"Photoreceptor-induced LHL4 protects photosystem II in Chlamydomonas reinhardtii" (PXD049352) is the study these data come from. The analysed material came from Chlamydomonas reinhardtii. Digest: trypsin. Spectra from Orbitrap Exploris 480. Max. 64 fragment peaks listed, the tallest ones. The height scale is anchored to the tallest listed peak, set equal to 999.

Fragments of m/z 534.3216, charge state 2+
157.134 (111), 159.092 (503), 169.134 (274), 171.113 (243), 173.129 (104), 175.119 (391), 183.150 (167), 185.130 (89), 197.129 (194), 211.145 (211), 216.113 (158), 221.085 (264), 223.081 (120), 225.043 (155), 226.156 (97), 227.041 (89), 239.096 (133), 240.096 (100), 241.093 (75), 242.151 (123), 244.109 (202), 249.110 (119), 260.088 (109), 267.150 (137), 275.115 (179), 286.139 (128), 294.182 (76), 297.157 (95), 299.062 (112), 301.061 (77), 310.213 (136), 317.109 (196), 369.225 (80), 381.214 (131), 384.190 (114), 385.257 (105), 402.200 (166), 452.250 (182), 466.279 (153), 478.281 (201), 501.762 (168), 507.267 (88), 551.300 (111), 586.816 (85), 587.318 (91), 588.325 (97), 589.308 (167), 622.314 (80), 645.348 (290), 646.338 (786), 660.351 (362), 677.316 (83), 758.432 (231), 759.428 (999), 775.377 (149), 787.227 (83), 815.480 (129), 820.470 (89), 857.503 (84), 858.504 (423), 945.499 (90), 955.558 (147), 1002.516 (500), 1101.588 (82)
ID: LPVLGVWQR (almost certain)
Chemical formula: C51H82N14O11
Error: -0.1 ppm
Protein match: Glycoside hydrolase (CHLRE_03g171050v5, A0A2K3DX29)
Measured neutral mass: 1066.629 Da
Annotation: 159.092 [imm W]; 175.119 [y1]; 183.150 [a2]; 211.145 [b2]; 310.213 [b3]; 588.325 [y4]; 645.348 [y5]; 758.432 [y6]; 857.503 [y7]